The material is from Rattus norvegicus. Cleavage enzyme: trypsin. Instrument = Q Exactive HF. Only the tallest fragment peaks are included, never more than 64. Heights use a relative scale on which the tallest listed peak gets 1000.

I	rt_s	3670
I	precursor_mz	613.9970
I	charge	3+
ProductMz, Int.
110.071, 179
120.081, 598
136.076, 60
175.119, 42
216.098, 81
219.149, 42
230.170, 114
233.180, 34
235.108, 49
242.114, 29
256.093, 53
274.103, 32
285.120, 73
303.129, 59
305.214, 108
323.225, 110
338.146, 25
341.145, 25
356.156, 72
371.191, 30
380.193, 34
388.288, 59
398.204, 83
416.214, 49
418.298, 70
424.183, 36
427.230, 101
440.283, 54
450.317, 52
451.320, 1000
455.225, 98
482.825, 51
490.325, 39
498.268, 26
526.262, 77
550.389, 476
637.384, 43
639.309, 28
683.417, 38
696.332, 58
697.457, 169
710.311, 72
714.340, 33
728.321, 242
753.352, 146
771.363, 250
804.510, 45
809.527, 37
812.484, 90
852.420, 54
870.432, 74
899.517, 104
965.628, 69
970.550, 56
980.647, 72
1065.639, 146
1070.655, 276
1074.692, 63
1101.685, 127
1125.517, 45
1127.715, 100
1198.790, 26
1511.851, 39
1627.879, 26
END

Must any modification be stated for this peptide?
Yes. To be listed: a TMTpro tag on K16.

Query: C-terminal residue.
That is lysine (K).

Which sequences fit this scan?
* QSSLPGSGGVASDFVK(tmtpro), 0.99

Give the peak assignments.
120.08 [imm. F]; 216.10 [b2]; 242.11 [int. PGS]; 256.09 [int. ASD-H2O]; 274.10 [int. ASD]; 285.12 [b3-H2O]; 303.13 [b3]; 305.21 [cleaved tag]; 356.16 [int. PGSGG]; 398.20 [b4-H2O]; 416.21 [b4]; 451.32 [y1]; 455.23 [int. PGSGGV]; 550.39 [y2]; 639.31 [b7-H2O]; 696.33 [b8-H2O]; 697.46 [y3]; 714.34 [b8]; 753.35 [b9-H2O]; 771.36 [b9]; 812.48 [y4]; 852.42 [b10-H2O]; 870.43 [b10]; 899.52 [y5]; 970.55 [y6]; 1125.52 [b13-H2O]

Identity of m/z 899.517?
The signal at m/z 899.517 corresponds to y5, namely the last 5 residues (SDFVK), charge 1+.